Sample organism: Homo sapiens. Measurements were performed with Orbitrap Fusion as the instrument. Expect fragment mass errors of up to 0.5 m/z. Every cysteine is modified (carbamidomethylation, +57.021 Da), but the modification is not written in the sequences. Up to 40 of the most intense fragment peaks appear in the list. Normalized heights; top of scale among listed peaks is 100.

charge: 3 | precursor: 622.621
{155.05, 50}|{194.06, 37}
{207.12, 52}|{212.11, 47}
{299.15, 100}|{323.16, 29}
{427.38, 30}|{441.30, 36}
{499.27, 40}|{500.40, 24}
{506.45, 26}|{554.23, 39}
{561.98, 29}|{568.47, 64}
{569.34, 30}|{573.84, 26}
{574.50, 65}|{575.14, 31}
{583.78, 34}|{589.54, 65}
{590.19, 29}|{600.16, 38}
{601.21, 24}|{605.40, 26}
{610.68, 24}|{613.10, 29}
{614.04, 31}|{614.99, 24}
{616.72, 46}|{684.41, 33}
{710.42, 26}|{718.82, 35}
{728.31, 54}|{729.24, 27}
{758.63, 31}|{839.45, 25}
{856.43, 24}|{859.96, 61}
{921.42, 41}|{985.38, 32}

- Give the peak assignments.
  y_1 (155.05), y_2 (212.11), y_3 (299.15), y_5 (499.27), y_7 (728.31), y_9 (985.38), y_10²⁺ (561.98), y_13²⁺ (758.63), y_13³⁺ (506.45), y_15²⁺ (859.96), y_15³⁺ (573.84), b_7²⁺ (441.30), b_11²⁺ (684.41), y_2-H2O (194.06), y_8-NH3 (839.45), a_2 (207.12), y_8 or b_15²⁺ (856.43), precursor-H2O³⁺ (616.72), y_7 M+1 (729.24)

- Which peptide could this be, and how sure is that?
  FSDK(+8.01)EEHEQNDSISGK(+8.01) (99%)

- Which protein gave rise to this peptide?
  PHD finger protein 3 (PHF3, Q92576), residues 288 to 303.

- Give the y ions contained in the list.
  y1, y2, y3, y5, y7, y9, y10, y13 and y15.

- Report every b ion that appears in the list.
  b7 and b11.